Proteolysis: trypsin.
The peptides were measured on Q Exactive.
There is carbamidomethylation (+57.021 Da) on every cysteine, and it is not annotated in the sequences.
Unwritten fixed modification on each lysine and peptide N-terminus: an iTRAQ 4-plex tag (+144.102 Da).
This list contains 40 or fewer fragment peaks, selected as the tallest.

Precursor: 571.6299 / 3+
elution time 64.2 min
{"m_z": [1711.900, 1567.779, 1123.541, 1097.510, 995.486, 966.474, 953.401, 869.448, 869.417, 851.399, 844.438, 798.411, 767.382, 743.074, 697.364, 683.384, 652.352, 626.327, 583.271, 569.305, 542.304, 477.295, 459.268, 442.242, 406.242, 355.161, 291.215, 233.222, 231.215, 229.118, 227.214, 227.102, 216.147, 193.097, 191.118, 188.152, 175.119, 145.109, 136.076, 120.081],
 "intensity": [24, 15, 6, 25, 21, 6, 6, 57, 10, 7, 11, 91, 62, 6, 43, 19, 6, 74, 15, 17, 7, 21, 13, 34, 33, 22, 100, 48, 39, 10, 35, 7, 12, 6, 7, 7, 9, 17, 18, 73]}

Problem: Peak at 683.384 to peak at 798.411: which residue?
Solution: The spacing comes out at 115.027. That corresponds to aspartate (D), residue mass 115.027.

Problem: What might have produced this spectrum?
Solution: APEQLDAFAGYDK (firm)

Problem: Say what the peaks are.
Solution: y1 at 291.215; y2 at 406.242; y3 at 569.305; y4 at 626.327; y5 at 697.364; y6 at 844.438; b1 at 216.147; b3 at 442.242; b5 at 683.384; b6 at 798.411; b7 at 869.448; a1 at 188.152; internal PE at 227.102; internal LD at 229.118; internal PEQ at 355.161; internal PEQLD at 583.271; immonium F at 120.081; immonium Y at 136.076; tag ion at 145.109

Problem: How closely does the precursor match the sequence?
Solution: The calculated value is m/z 571.6293, and the resulting error is +1.0 ppm.

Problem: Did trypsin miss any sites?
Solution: None present.

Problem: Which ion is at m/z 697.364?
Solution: m/z 697.364 is identified as y5, representing the last 5 residues (AGYDK), charge 1+.